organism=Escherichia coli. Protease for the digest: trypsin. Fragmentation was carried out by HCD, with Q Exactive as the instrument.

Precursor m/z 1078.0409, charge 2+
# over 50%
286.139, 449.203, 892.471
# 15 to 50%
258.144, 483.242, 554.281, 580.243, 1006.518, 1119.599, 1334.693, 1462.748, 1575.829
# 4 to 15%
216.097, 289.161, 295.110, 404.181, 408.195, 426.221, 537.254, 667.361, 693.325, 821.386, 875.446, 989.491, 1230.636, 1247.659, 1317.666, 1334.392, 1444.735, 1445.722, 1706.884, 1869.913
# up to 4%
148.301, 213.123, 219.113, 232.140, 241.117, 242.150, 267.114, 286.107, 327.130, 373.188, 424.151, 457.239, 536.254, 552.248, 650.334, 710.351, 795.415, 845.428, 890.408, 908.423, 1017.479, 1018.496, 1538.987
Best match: [Carbamidomethyl]-VEYMLQSQINPQLAGHGGR
Estimated probability: 0.75
Annotated peaks:
449.203  b3
286.139  b2
892.471  y9
1334.693  y13
580.243  b4
1006.518  y10
1462.748  y14
258.144  a2
1119.599  y11
483.242  y5
554.281  y6
1575.829  y15
289.161  y3
693.325  b5
1247.659  y12
1706.884  y16
667.361  y7
1445.722  y14-17
426.221  y4
1869.913  y17
875.446  y9-17
295.110  internal YM
1317.666  y13-17
1230.636  y12-17
408.195  internal YML
989.491  y10-17
821.386  b6
1444.735  y14-18
537.254  y6-17
216.097  internal QS
267.114  internal YM-28
536.254  internal YMLQ
242.150  internal LQ
424.151  internal EYM
908.423  b7
552.248  a4
890.408  b7-18
650.334  y7-17
373.188  internal MLQ
845.428  y16-17^2+
795.415  y8
232.140  y2
457.239  internal LQSQ